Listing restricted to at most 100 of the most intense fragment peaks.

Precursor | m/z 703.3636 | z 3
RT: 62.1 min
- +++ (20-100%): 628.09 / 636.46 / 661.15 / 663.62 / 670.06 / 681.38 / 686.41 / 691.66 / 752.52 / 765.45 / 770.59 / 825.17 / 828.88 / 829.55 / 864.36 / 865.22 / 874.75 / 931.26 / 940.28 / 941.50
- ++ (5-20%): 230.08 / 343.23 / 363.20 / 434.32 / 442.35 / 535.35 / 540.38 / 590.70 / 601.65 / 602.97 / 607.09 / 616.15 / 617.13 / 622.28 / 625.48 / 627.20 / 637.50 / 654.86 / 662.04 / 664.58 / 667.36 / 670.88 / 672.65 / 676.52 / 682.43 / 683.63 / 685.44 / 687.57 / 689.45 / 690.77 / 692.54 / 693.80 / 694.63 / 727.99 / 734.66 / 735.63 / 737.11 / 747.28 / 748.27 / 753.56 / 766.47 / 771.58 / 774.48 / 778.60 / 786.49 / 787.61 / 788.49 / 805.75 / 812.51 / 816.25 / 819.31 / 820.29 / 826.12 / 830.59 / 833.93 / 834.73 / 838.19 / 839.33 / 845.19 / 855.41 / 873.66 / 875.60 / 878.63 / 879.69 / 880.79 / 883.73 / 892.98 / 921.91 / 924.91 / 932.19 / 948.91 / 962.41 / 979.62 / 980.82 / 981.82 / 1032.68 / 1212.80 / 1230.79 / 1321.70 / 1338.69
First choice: TQLVGSIAPDFTLETTADTK (very strong, 99%)
PTMs: none
Elemental formula: C92H150N22O34
Precursor error: +0.2 ppm
Matched intensity: 50%
Observed mass: 2107.069 Da
Stretches of unproven order: T1-Q2, S6-A8, P9-F11
Annotated peaks:
343.23: b(3)
363.20: y(3)
434.32: y(4)
442.35: b(4)
535.35: y(5)
607.09: b(12)-H2O++
616.15: b(12)++
636.46: y(6)
637.50: y(6) iso1
663.62: b(13)-H2O++
670.06: y(12)++
672.65: b(13)++
727.99: b(14)-H2O++
737.11: b(14)++
752.52: b(8)-H2O
765.45: y(7)
766.47: y(7) iso1
770.59: b(8)
771.58: b(8) iso1
778.60: b(15)-H2O++
787.61: b(15)++
805.75: y(15)++
825.17: y(16)-H2O++
833.93: y(16)++
838.19: b(16)++
873.66: b(17)++
874.75: y(17)-H2O++
878.63: y(8)
879.69: y(8) iso1
883.73: y(17)++
931.26: b(18)++
940.28: y(18)++
979.62: y(9)
980.82: y(9) iso1
981.82: b(19)++
1212.80: b(12)-H2O
1230.79: b(12)
1321.70: y(12)-NH3
1338.69: y(12)

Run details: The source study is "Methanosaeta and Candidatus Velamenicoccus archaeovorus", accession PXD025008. Cleavage enzyme: trypsin. Run on LTQ Orbitrap Velos, fragmented with CID. Expect fragment mass errors of up to 0.5 m/z.